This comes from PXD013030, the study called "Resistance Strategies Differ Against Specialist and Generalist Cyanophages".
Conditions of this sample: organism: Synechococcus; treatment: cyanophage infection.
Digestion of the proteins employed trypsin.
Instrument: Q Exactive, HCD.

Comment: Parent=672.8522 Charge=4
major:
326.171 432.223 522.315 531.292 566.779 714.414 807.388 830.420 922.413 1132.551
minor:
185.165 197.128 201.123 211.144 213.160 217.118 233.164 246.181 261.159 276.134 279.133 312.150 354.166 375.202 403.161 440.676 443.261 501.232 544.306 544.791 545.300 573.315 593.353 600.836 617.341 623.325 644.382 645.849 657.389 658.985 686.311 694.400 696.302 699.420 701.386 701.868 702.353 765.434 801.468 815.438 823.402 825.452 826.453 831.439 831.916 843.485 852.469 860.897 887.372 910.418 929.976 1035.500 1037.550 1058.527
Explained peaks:
y4 522.315
y5 +A 593.353
y6 +T 694.400
y7 +A 765.434
y8 +S 852.469
y10 +NA 1037.550
y12++ +PV 617.341
y13++ +G 645.849
y16++ +DEQ 831.916
y18++ +PV 929.976
b3 +(cam)-IFN 432.223
b4 +V 531.292
b5 +L 644.382
y16-NH3++ 823.402
EPV internal 326.171
Best candidate: (cam)-IFNVLGEPVDEQGPVNASATAPIHR
Estimated probability: 55%
Other possibilities: none
Precursor neutral mass: 2687.380 Da